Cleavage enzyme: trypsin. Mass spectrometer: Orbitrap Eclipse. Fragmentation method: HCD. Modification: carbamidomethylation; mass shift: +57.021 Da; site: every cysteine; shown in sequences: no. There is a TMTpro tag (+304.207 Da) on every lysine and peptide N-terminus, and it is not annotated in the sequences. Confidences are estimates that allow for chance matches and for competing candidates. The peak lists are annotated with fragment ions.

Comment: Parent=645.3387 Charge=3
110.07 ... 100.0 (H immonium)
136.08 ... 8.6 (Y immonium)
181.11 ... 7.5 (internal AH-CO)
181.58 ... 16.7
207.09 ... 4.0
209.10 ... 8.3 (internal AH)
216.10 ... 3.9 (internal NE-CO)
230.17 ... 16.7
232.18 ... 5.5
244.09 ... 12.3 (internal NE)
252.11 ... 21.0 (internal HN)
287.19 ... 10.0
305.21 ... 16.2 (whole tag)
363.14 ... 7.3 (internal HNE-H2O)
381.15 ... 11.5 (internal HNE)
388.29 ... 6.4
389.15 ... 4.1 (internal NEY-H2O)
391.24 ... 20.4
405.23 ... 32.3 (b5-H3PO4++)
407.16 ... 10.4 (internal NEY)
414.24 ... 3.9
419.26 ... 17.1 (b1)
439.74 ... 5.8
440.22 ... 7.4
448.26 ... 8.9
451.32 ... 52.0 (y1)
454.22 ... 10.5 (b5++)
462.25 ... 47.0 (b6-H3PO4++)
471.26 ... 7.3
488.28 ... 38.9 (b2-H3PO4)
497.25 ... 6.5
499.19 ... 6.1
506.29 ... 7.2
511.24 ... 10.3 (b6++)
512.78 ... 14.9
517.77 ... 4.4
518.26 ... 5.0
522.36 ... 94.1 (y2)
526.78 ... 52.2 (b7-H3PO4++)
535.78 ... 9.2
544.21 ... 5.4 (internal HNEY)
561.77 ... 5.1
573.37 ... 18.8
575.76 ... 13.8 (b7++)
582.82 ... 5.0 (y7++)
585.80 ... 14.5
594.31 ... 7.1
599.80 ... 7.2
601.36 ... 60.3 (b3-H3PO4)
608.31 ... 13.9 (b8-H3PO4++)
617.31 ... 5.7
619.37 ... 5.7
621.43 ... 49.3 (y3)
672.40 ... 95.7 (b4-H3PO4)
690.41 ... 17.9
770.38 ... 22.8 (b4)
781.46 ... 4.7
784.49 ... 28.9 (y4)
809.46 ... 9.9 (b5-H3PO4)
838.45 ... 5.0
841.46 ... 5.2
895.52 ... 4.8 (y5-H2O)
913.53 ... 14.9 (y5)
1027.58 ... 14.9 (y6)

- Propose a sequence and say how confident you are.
  #1 NS[Phospho]LAHNEYVAK (prob. 99%)

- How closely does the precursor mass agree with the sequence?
  Since the calculated m/z is 645.3391, the error works out to -0.7 ppm.

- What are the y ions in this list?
  y1, y2, y3, y4, y5, y6 and y7.

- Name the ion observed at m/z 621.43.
  That's y3 at m/z 621.43, in other words the last 3 residues (VAK), charge 1+.